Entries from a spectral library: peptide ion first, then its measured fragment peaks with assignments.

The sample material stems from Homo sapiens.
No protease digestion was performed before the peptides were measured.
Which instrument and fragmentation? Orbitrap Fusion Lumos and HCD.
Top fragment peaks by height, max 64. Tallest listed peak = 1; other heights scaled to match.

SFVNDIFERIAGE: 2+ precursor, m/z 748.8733
1292.6642|0.057 <b11>
1273.6072|0.053
1262.6365|0.270 <y11>
1245.6078|0.050 <y11-NH3>
1222.6248|0.070
1163.5685|0.830 <y10>
1146.5427|0.083 <y10-NH3>
1108.5427|0.137 <b9>
1049.5249|0.330 <y9>
959.4963|0.078
934.5000|0.397 <y8>
874.4500|0.057
826.4045|0.098
821.4155|0.964 <y7>
775.3712|0.064
746.0147|0.083
745.4130|0.056
740.8193|0.051
740.4169|0.080
674.3483|0.281 <y6>
656.3340|0.073 <y6-H2O>
563.2468|0.094 <b5>
554.7758|0.060 <b9 2+>
546.2183|0.051 <b5-NH3>
545.3053|0.218 <y5>
527.2477|0.077
412.2183|0.058
411.1371|0.082
390.2092|0.104
343.1615|0.089 <int(NDI)>
334.1751|0.157 <b3>
329.1455|0.192 <int(VND)>
283.1761|0.084
247.1436|0.054 <int(FV)>
235.1076|0.817 <b2>
231.0977|0.150
230.1133|0.061
230.0769|0.087 <int(ND)>
228.1341|0.074
226.1548|0.053
226.1186|0.096
214.1183|0.102 <int(VN)>
212.1024|0.129
207.1127|1.000 <a2>
205.0817|0.193 <y2>
201.1232|0.078
200.1392|0.086
197.1284|0.085
187.0710|0.068 <y2-H2O>
186.1236|0.095 <int(VN-CO)>
183.1126|0.055
178.2618|0.592
169.1338|0.106
169.0969|0.052
167.0815|0.055
159.0916|0.055
159.0764|0.050
155.0814|0.063
148.0603|0.155 <y1>
136.0757|0.407
130.0496|0.062 <y1-H2O>
129.1023|0.702
120.0808|0.584 <immonium F>
110.0715|0.131
How sure: 99%